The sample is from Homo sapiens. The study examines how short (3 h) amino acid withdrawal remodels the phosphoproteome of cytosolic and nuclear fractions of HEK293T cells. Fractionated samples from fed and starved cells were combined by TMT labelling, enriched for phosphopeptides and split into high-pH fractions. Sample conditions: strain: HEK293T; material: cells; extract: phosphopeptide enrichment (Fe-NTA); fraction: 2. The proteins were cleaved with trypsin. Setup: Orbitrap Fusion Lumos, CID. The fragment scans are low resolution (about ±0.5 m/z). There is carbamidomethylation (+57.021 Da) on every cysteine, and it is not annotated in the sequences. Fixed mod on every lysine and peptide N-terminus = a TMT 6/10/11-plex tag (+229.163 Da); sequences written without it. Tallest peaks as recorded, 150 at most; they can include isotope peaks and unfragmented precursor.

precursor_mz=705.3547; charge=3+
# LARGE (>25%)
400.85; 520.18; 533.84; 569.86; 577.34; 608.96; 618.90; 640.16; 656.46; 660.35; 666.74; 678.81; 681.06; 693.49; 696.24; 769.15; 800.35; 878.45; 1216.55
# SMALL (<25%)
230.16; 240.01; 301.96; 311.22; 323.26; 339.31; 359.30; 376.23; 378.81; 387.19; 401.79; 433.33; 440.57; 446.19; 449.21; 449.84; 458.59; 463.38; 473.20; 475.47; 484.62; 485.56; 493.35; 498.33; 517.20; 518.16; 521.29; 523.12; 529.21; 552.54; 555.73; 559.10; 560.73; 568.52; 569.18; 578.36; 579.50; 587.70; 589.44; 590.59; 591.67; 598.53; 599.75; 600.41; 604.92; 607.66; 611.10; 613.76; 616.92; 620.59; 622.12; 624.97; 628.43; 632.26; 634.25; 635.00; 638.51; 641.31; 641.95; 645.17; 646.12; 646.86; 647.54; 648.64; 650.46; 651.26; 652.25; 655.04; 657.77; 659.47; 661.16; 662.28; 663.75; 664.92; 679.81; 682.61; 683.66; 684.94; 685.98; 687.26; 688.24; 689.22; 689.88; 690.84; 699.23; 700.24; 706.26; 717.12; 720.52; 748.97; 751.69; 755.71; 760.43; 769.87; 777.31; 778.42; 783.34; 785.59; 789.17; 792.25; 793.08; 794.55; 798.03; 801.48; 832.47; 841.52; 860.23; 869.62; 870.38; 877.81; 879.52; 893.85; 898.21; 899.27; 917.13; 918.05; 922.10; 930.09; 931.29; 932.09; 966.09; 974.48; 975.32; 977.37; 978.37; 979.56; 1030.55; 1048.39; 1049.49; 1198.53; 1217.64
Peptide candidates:
  SERDT[Phospho]PAAVTAEGSGK, probability 80%
  S[Phospho]ERDTPAAVTAEGSGK, probability 20%
Same sequence; the site is what is uncertain.
From protein: Zinc finger homeobox protein 4 (ZFHX4, Q86UP3)
Position in protein: 1259-1274
Protein's organism: Homo sapiens
Fragment annotation, assuming the first: b4++ (359.30), y1 (376.23), b5-H3PO4++ (400.85), y2 (433.33), b2 (446.19), b5++ (449.84), y3 (520.18), y3 iso1 (521.29), b7++ (533.84), b8++ (569.18), y4 (577.34), y4 iso1 (578.36), y11++ (608.96), b9++ (618.90), b10-H3PO4++ (620.59), b10-H2O++ (660.35), y5-H2O (688.24), y5-H2O iso1 (689.22), b12-H3PO4++ (720.52), b12++ (769.15), y6 (777.31), y6 iso1 (778.42), b14-H3PO4++ (792.25), b13++ (798.03), b5-H3PO4 (800.35), b5-H3PO4 iso1 (801.48), b14-H2O++ (832.47), b14++ (841.52), y7 (878.45), y7 iso1 (879.52), b5 (898.21), y8 or b6-H2O (977.37), y9 or b7-H2O (1048.39), y11 (1216.55), y11 iso1 (1217.64)